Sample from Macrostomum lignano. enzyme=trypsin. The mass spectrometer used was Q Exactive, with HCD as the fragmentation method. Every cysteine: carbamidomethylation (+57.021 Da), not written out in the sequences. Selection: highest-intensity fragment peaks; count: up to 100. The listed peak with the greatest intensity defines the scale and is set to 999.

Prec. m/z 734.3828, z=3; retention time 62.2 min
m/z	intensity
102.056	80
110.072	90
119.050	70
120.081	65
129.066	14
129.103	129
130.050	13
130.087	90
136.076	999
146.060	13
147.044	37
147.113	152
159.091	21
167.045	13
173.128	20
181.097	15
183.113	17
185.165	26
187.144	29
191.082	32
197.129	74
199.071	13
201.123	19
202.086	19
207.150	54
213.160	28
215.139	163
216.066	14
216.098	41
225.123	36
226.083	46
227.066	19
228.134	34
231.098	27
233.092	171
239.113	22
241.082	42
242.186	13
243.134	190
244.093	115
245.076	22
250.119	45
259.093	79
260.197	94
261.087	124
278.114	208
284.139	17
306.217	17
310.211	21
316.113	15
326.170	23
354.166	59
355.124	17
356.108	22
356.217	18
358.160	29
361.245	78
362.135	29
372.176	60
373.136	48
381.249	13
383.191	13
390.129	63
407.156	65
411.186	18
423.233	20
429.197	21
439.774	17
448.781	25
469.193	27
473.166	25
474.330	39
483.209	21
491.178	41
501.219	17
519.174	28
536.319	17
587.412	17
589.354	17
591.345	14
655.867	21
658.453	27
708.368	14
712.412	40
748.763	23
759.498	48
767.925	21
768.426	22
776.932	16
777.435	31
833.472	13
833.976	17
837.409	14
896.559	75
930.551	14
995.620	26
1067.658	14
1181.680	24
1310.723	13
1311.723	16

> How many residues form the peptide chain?
19 amino acid residues.

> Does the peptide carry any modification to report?
No.

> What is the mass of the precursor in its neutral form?
Neutral mass = 3 × (m/z − 1.00728) = 2200.127 Da.

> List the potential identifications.
YNEELELEDAVHTAILTLK
ID confidence: almost certain

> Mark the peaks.
102.056 Imm-E, 110.072 Imm-H, 129.103 y1-H2O+, 130.087 y1-NH3+, 136.076 Imm-Y, 147.113 y1+, 187.144 int. LT-CO, 197.129 int. LT-H2O, 215.139 int. LT, 216.098 int. NE-CO, 225.123 int. EL-H2O, 226.083 int. NE-H2O, 227.066 int. ED-H2O, 231.098 int. EE-CO, 239.113 int. HT, 241.082 int. EE-H2O, 242.186 y2-H2O+, 243.134 int. EL, 244.093 int. NE, 245.076 int. ED, 250.119 a2+, 259.093 int. EE, 260.197 y2+, 261.087 b2-NH3+, 278.114 b2+, 316.113 int. EDA, 354.166 int. EEL-H2O, 355.124 int. NEE-H2O, 356.217 int. LEL, 358.160 int. LED, 361.245 y3+, 372.176 int. EEL, 373.136 int. NEE, 390.129 b3-NH3+, 407.156 b3+, 423.233 int. HTAI, 429.197 int. LEDA, 439.774 y8-H2O++, 448.781 y8++, 474.330 y4+, 501.219 int. EELE, 519.174 b4-NH3+, 587.412 y5+, 591.345 y11++, 655.867 y12++, 658.453 y6+, 712.412 y13++, 759.498 y7+, 767.925 y14-H2O++, 768.426 y14-NH3++, 776.932 y14++, 833.472 y15++, 833.976 y15++ isotope, 896.559 y8+, 995.620 y9+, 1181.680 y11+, 1310.723 y12+, 1311.723 y12+ isotope

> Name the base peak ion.
The signal at m/z 136.076 corresponds to Imm-Y, namely the immonium ion of tyrosine.

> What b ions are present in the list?
b2 and b3.

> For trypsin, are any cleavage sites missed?
No missed sites.

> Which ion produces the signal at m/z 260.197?
The m/z 260.197 peak is y2+, meaning the last 2 residues (LK), charge 1+.